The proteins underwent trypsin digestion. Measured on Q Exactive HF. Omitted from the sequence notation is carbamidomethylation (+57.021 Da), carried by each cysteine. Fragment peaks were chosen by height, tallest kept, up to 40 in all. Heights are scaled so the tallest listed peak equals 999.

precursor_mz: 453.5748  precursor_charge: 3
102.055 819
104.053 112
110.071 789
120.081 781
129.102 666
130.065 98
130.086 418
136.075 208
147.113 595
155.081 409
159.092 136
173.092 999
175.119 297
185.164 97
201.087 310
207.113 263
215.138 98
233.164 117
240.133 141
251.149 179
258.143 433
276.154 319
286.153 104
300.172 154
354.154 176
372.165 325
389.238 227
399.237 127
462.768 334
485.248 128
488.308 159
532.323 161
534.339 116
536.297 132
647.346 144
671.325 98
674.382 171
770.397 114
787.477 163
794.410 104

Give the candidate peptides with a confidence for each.
AESFHLWVIEK [99%]

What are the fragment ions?
imm. E = 102.055, imm. H = 110.071, imm. F = 120.081, y1-H2O = 129.102, y1-NH3 = 130.086, y1 = 147.113, imm. W = 159.092, a2 = 173.092, b2 = 201.087, int HL = 251.149, y2-H2O = 258.143, y2 = 276.154, int WV = 286.153, int LW = 300.172, int SFH-H2O = 354.154, int SFH = 372.165, y3 = 389.238, int LWV = 399.237, y7++ = 462.768, int SFHL = 485.248, y4 = 488.308, y8++ = 536.297, y5 = 674.382, y6 = 787.477

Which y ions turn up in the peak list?
y1, y2, y3, y4, y5, y6, y7 and y8.

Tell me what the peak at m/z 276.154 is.
The identity of the m/z 276.154 peak is y2: the last 2 residues (EK), charge 1+.